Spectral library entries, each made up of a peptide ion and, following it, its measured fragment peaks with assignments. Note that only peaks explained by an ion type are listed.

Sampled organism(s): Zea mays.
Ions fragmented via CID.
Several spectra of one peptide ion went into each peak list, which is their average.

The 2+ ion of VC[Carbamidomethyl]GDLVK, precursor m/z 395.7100
218.055  0.05 [int(C[Carbamidomethyl]G)]
246.176  0.08 [y2]
260.103  0.05 [b2]
286.134  0.13 [int(GDL)]
333.080  0.99 [int(C[Carbamidomethyl]GD)]
359.258  0.11 [y3]
385.201  0.05 [int(GDLV)]
432.147  0.13 [b4]
446.163  0.36 [int(C[Carbamidomethyl]GDL)]
474.284  0.10 [y4]
517.235  0.17 [a5]
527.219  0.03 [b5-H2O]
531.305  0.41 [y5]
545.229  0.13 [b5]
673.326  0.05 [y6-H2O]
674.307  0.08 [y6-NH3]
691.333  1.00 [y6]
Certainty: 99%

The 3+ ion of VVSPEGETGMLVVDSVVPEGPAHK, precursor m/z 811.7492
286.170  0.10 [b3]
368.186  0.08 [y7++]
509.275  0.09 [y5]
698.327  0.07 [b7]
716.683  0.22 [y21+++]
735.368  1.00 [y7]
745.693  0.24 [y22+++]
834.436  0.37 [y8]
933.502  0.10 [y9]
961.474  0.08 [y19++]
987.430  0.09 [b10]
1020.536  0.09 [y10]
1074.523  0.24 [y21++]
1118.036  0.25 [y22++]
1135.561  0.14 [y11]
1199.584  0.07 [b12]
1234.629  0.08 [y12]
Certainty: 99%

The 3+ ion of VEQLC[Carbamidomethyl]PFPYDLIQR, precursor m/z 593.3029
357.171  0.17 [b3]
416.251  0.11 [y3]
470.254  0.14 [b4]
529.340  0.18 [y4]
602.292  0.12 [a5]
630.282  0.29 [b5]
644.362  0.17 [y5]
807.424  0.39 [y6]
874.403  0.09 [b7]
904.476  1.00 [y7]
Certainty: 99%